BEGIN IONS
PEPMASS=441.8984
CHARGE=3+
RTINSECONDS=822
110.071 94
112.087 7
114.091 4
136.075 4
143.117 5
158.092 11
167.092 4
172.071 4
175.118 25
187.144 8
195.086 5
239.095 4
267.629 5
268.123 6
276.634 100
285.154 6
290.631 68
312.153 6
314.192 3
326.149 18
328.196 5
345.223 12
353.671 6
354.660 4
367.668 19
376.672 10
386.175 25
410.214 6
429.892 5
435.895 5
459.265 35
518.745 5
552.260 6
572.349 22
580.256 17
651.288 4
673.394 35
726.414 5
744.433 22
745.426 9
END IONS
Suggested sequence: RNDGHATINGLR
Estimated probability: 0.99
Alternatives: -
Calculated mass: 1322.6803 Da
Error: -5.3 ppm
Matched intensity: 73%
Protein's organism: Nitrospira moscoviensis
Precursor neutral mass: 1322.673 Da
Peak assignments:
110.07 immonium H
112.09 immonium R-NH3
158.09 y1-NH3
167.09 internal-GH-CO
172.07 internal-NG
175.12 y1
195.09 internal-GH
285.15 internal-ING
290.63 b5^2
326.15 b6^2
328.20 y3-NH3
345.22 y3
367.67 b7-H2O^2
376.67 b7^2
386.18 b3
435.90 precursor-H2O^3
459.27 y4
518.75 b10^2
552.26 a5
572.35 y5
580.26 b5
651.29 b6
673.39 y6
726.41 y7-H2O
744.43 y7

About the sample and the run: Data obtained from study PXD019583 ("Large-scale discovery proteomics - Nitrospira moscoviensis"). Source organism: Nitrospira moscoviensis. The sample: run type: fraction series; strain: M-1; genome: NZ_CP011801.1; material: cells; medium: NOB mineral salts medium with nitrite; setting: membrane bioreactor, steady state; extract: soluble protein fraction, high pH reversed-phase fractionated; fraction: high pH fraction 8. Digest: trypsin. Mass spectrometer: Q Exactive.